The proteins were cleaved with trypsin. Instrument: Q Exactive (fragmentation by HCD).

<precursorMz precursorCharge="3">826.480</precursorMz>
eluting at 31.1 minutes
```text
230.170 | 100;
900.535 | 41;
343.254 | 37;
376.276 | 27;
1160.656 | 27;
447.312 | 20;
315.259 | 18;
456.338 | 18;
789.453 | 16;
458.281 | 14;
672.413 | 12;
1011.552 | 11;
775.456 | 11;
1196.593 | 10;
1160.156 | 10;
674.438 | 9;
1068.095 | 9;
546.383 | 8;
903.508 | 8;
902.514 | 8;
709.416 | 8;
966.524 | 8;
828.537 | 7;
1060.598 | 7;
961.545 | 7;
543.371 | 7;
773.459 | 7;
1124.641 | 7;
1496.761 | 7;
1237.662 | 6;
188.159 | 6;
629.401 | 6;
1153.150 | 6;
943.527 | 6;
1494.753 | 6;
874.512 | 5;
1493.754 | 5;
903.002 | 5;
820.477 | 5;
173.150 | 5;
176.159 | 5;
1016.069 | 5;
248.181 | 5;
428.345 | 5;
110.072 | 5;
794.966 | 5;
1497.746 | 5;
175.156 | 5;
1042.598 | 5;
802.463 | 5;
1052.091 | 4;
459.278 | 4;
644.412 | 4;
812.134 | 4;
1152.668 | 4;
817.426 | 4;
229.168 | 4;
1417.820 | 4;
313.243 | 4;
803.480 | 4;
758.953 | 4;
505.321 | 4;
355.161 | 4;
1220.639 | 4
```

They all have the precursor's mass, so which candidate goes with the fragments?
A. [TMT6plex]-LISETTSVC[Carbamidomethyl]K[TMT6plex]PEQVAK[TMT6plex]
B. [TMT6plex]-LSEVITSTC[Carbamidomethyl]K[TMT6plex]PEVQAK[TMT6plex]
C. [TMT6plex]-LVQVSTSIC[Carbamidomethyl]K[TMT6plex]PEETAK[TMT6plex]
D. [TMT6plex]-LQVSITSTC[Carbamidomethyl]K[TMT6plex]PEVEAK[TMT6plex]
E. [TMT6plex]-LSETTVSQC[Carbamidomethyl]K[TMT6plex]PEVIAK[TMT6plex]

(A)
Matched b and y ions: 26 for A, 15 for B, 6 for C, 5 for D and 5 for E.

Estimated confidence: confident
Fragment annotation: [(230.170, "tag ion"), (315.259, "a(1)"), (343.254, "b(1)"), (355.161, "internal-PEQ"), (376.276, "y(1)"), (428.345, "a(2)"), (447.312, "y(2)"), (456.338, "b(2)"), (543.371, "b(3)"), (546.383, "y(3)"), (629.401, "y(7)++"), (672.413, "b(4)"), (674.438, "y(4)"), (709.416, "y(8)++"), (758.953, "y(9)++"), (773.459, "b(5)"), (789.453, "b(10)++"), (802.463, "y(10)++"), (803.480, "y(5)"), (820.477, "p-H2O+++"), (874.512, "b(6)"), (900.535, "y(6)"), (903.508, "y(12)++"), (943.527, "b(7)-H2O"), (961.545, "b(7)"), (966.524, "b(13)++"), (1011.552, "y(14)++"), (1016.069, "b(14)++"), (1042.598, "b(8)-H2O"), (1060.598, "b(8)"), (1068.095, "y(15)++"), (1220.639, "b(9)"), (1417.820, "y(8)")]